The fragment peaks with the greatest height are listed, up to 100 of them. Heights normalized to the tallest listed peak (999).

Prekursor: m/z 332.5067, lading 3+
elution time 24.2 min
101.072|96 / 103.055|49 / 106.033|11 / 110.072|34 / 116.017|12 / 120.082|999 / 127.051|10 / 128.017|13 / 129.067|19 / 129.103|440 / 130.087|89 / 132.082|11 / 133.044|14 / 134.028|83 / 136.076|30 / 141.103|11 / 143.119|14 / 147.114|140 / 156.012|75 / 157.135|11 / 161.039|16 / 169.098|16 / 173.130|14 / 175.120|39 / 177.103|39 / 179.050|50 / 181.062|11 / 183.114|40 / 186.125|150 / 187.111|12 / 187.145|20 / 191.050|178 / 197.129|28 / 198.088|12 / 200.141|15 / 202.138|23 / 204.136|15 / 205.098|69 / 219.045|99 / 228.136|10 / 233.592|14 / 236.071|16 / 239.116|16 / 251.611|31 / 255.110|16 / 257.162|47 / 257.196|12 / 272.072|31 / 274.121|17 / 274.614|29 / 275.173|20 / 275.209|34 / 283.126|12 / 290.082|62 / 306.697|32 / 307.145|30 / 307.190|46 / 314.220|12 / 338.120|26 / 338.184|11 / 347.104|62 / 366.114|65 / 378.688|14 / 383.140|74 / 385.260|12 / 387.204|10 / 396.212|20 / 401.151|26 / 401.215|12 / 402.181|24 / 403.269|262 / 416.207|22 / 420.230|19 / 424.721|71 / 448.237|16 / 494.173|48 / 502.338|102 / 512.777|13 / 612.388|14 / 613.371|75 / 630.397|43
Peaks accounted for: 147.114 is y1+; 275.209 is y2+; 403.269 is y4+; 202.138 is y4++; 502.338 is y5+; 396.212 is y7++; 424.721 is y8++; 205.098 is b2+; 494.173 is b4+; 129.103 is y1-H2O+; 130.087 is y1-NH3+; 257.196 is y2-H2O+; 314.220 is y3-H2O+; 385.260 is y4-H2O+; 416.207 is y8-NH3++; 177.103 is a2+; 101.072 is int. AG-CO; 129.067 is int. AG; 186.125 is int. GK; 228.136 is int. VAG; 257.162 is int. AGK; 290.082 is int. C(cam)Q(deam); 347.104 is int. GC(cam)Q(deam); 120.082 is imm F; 133.044 is imm C(cam)
Matches:
* FGC(cam)Q(deam)VAGKK, probability 0.99
Chemical formula: C43H70N12O13S; Calculated mass: 994.4906 Da; Precursor error: +7.7 ppm; Cleavages seen: 6 of 8; From protein: Ketohexokinase (KHK, P50053); Residues: 280-288; Taxon: Homo sapiens; Observed mass: 994.498 Da

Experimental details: Taxonomy: Homo sapiens. Sample conditions: method: Q Exactive, LC-MS/MS. Protease used: trypsin. Fragmented by HCD.